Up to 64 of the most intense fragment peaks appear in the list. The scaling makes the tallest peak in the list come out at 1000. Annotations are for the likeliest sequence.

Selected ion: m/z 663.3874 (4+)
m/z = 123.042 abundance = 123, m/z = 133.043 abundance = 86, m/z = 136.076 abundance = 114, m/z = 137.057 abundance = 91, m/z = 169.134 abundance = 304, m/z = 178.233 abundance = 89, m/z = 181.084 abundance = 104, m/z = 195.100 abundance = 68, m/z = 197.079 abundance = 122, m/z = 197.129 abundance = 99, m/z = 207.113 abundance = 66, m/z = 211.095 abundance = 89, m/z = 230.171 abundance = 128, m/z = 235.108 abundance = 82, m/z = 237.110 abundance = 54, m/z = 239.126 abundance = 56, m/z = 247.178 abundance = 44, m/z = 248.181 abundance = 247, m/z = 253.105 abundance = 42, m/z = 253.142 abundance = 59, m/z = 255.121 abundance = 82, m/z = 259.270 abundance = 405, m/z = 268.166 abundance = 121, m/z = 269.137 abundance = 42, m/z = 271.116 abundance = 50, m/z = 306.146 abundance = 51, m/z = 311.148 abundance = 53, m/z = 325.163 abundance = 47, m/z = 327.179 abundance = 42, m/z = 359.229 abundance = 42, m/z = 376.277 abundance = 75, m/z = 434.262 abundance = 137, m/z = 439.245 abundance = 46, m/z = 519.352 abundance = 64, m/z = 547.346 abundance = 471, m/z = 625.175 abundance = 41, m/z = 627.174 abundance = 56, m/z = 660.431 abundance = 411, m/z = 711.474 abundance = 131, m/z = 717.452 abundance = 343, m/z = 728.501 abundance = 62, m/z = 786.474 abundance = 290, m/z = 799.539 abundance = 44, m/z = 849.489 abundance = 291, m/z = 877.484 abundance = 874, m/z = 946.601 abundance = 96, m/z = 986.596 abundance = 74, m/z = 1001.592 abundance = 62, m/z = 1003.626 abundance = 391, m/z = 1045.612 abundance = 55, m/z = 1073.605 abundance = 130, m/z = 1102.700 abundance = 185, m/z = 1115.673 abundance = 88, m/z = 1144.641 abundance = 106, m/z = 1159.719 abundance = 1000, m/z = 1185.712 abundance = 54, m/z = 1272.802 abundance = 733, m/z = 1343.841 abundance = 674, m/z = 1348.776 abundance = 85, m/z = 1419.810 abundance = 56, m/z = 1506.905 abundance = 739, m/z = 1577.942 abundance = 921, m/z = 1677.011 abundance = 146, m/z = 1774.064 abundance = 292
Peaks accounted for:
376.277,y1
728.501,y4
799.539,y5
946.601,y6
1003.626,y7
1102.700,y8
1159.719,y9
1272.802,y10
1343.841,y11
1506.905,y12
1577.942,y13
1677.011,y14
1774.064,y15
434.262,b2
547.346,b3
660.431,b4
717.452,b5
877.484,b6
1073.605,b8
1144.641,b9
711.474,y4-NH3
986.596,y7-NH3
519.352,a3
849.489,a6
1045.612,a8
169.134,int(PV-CO)
197.129,int(PV)
207.113,int(AY-CO)
235.108,int(AY)
268.166,int(PVA)
306.146,int(AYA)
133.043,immonium C(cam)
136.076,immonium Y
230.171,whole tag
Proposed peptide: (tmt)-GFIIGC(cam)PVAYALGVGFAPVRK(tmt)
Match confidence: 99%
Modified residues: a TMT 6/10/11-plex tag on the N-terminus, carbamidomethylation on C6 and a TMT 6/10/11-plex tag on K21 | Formula: C120[13C]8H202N28[15N]2O28S | Precursor mass error: -1.1 ppm | Matched intensity: 78% | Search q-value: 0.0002 | Observed mass: 2649.520 Da | Stretches of unproven order: G1-F2, P18-R20

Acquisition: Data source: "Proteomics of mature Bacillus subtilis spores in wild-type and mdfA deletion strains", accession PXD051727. Species of origin: Bacillus subtilis PY79. Peptides were produced with trypsin as the protease. Measurements were performed with Orbitrap Fusion as the instrument.